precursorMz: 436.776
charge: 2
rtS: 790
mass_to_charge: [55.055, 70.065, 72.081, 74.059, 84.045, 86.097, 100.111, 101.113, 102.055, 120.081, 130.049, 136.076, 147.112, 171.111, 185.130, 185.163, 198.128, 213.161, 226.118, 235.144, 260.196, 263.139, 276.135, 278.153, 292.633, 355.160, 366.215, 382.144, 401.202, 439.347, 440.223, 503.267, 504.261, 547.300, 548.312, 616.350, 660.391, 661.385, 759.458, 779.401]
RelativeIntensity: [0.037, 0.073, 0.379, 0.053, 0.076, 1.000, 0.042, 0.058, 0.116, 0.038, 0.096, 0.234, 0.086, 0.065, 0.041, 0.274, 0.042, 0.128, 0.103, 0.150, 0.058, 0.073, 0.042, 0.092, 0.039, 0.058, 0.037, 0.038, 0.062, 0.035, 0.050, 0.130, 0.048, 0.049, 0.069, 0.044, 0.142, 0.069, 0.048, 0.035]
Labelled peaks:
* 147.11 = y1 +K
* 260.20 = y2 +I
* 660.39 = y6
* 759.46 = y7 +V
* 213.16 = b2 +IV
* 185.16 = a2
* 401.20 = LTGE internal
* 72.08 = imm V
* 74.06 = imm T
* 84.05 = imm E-H2O
* 86.10 = imm L/I
* 102.06 = imm E
Hits:
- IVLTGEIK - likely
Measured neutral mass: 871.537 Da

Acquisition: The study asks which protein-level interactions mediate sperm competition and sperm preservation in the leaf-cutting ant Atta colombica. Pooled male seminal fluid was either kept un-inseminated or artificially inseminated into virgin queens and recovered from the spermatheca after 30 min or 12 h (4 biological replicates each), and compared by 2D DIGE. Differentially abundant gel spots were excised and identified by LC-MS/MS. Acetone-precipitated proteins separated by Cy-dye 2D DIGE; differential spots excised from silver-stained gels, in-gel trypsin digested, analysed on an Agilent 6550 Q-TOF with HPLC-Chip C18, 20 min gradient. The proteins had been digested by trypsin. Instrument = 6550 iFunnel Q-TOF LC/MS.